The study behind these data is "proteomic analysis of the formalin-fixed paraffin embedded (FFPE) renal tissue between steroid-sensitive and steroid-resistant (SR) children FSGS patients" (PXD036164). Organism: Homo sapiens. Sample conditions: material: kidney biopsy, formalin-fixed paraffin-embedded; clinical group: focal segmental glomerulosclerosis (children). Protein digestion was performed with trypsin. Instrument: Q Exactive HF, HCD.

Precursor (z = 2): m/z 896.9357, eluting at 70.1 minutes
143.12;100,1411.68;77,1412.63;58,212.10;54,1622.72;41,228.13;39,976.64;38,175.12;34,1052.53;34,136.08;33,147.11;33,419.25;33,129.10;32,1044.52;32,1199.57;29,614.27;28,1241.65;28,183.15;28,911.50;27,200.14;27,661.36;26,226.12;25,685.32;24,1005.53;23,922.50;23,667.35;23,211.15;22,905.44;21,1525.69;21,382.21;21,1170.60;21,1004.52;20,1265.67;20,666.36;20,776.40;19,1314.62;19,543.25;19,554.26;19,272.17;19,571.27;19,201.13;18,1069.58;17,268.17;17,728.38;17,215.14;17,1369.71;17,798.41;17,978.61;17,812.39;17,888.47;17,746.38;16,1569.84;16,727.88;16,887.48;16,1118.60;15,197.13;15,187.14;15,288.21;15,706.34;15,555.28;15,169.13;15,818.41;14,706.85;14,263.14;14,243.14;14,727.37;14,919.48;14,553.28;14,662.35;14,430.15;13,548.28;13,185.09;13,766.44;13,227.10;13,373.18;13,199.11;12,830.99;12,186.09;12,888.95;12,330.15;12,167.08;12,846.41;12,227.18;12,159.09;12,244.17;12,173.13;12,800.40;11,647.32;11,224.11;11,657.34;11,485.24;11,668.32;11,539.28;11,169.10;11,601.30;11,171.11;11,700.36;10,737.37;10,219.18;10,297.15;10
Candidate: [+57.0215]-IPNPDFFEDLEPFR
Certainty: good, 85%
Not ruled out: something unlisted [speculative, 15%]
Monoisotopic mass: 1791.8468 Da
Mass error: +5.6 ppm
Protein match: Calnexin (CANX, P27824)
Position in protein: 402-415
Protein's organism: Homo sapiens
Peak annotations: 143.12 = a1, 171.11 = b1, 175.12 = y1, 268.17 = b2, 382.21 = b3, 419.25 = y3, 548.28 = y4, 661.36 = y5, 706.34 = y11^2, 776.40 = y6, 905.44 = y7, 1052.53 = y8, 1199.57 = y9, 1314.62 = y10, 1411.68 = y11, 1525.69 = y12, 1622.72 = y13